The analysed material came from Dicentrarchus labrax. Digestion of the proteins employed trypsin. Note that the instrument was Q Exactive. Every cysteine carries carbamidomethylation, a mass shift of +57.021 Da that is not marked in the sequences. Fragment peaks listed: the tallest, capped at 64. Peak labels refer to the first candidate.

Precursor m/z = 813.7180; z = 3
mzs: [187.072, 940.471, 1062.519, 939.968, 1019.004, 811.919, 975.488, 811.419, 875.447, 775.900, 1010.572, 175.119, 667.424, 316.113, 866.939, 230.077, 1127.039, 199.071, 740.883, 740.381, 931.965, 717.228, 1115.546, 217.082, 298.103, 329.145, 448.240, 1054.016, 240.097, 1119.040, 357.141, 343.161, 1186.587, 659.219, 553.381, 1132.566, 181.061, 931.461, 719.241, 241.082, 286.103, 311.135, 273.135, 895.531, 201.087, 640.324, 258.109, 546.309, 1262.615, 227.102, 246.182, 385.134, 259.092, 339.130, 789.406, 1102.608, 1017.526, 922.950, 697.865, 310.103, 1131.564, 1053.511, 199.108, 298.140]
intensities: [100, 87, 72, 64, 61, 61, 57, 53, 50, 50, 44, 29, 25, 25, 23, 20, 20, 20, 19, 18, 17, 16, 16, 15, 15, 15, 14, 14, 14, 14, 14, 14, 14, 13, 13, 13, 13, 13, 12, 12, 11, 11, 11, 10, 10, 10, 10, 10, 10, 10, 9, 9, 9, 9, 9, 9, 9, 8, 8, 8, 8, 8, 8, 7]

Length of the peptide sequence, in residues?
Peptide length = 23 residues.

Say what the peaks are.
175.12 [y1]; 187.07 [b2]; 199.07 [ES-H2O internal]; 201.09 [AE internal]; 217.08 [ES internal]; 240.10 [EQ-H2O internal]; 241.08 [EE-H2O internal]; 258.11 [EQ internal]; 259.09 [EE internal]; 298.10 [b3-H2O]; 311.14 [AEQ-H2O internal]; 316.11 [b3]; 329.15 [AEQ internal]; 385.13 [b4-H2O]; 546.31 [y4]; 640.32 [y11^2]; 740.38 [y13^2]; 740.88 [y13^2 13C]; 775.90 [y14^2]; 811.42 [y15^2]; 811.92 [y15^2 13C]; 866.94 [y16-NH3^2]; 875.45 [y16^2]; 931.46 [y17-NH3^2]; 931.97 [y17-NH3^2 13C]; 939.97 [y17^2]; 940.47 [y17^2 13C]; 975.49 [y18^2]; 1019.00 [y19^2]; 1053.51 [y20-H2O^2]; 1054.02 [y20-NH3^2]; 1062.52 [y20^2]; 1115.55 [y10-NH3]; 1127.04 [y21^2]; 1132.57 [y10]; 1262.62 [y11-NH3]

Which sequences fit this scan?
1) GEESSAEQAASLFGASELESQRR | firm, 99%

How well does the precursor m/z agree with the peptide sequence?
Error in ppm: +0.5 (calculated m/z 813.7176).

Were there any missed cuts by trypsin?
1 left uncut: after R22.